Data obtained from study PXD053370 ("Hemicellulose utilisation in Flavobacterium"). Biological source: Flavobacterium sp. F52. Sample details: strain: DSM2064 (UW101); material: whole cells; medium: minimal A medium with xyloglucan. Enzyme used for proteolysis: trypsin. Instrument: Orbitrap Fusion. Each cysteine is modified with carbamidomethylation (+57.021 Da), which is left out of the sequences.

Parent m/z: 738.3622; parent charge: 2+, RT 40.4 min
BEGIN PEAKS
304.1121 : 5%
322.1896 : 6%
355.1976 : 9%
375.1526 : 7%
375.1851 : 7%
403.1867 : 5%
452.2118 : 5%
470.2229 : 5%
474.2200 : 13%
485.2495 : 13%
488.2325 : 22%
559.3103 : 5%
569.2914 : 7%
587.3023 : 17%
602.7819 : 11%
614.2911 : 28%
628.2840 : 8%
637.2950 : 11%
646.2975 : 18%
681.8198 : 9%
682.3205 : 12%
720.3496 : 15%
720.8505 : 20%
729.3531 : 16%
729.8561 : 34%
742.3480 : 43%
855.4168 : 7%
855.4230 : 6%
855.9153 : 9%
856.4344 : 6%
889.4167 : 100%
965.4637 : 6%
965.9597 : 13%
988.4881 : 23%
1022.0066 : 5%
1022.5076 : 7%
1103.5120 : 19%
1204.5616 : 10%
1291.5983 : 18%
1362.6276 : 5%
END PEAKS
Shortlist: {"IASTDVFQEYFR": "99%"}
Elemental formula: C68H98N16O21
Calculated mass: 1474.7092 Da
Share of listed intensity explained: 77%
Backbone bonds with an ion: 10 of 11
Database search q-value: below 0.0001
Observed mass: 1474.710 Da
Residues whose order the peaks leave open: F11-R12
Matched peaks: {"304.1121": "int. STD", "322.1896": "y2", "355.1976": "b4-H2O", "375.1526": "int. ASTD", "470.2229": "b5-H2O", "485.2495": "y3", "488.2325": "b5", "559.3103": "a6", "569.2914": "b6-H2O", "587.3023": "b6", "602.7819": "y9(2+)", "614.2911": "y4", "637.2950": "y10-H2O(2+)", "646.2975": "y10(2+)", "681.8198": "y11(2+)", "682.3205": "y11(2+) iso1", "729.3531": "parent-H2O(2+)", "729.8561": "parent-NH3(2+)", "742.3480": "y5", "889.4167": "y6", "988.4881": "y7", "1103.5120": "y8", "1204.5616": "y9", "1291.5983": "y10", "1362.6276": "y11"}